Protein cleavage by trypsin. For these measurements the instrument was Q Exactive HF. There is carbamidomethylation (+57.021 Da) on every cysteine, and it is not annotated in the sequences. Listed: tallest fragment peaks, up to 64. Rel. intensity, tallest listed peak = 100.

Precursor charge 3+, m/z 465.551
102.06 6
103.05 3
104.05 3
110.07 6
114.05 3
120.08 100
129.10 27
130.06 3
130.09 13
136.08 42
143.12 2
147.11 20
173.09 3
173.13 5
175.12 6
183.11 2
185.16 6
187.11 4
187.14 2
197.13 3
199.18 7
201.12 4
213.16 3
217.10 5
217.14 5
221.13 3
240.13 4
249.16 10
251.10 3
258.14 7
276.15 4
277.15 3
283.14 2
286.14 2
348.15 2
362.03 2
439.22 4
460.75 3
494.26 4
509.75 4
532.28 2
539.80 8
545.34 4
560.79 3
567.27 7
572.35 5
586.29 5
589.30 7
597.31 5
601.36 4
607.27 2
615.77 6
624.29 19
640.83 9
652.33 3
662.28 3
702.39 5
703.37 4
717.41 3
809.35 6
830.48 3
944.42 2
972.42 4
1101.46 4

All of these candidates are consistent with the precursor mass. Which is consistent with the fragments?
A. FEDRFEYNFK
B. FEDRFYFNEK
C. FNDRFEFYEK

Which one? C, FNDRFEFYEK. Match counts for b and y ions: 3 for A, 3 for B and 8 for C.

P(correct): 99%
Explained peaks:
  147.11 y1
  276.15 y2
  439.22 y3
  586.29 y4
  509.75 y7^2+
  567.27 y8^2+
  624.29 y9^2+
  809.35 b6
  129.10 y1-H2O
  130.09 y1-NH3
  258.14 y2-H2O
  1101.46 b8-H2O
  615.77 b9-H2O^2+
  102.06 Imm-E
  120.08 Imm-F
  136.08 Imm-Y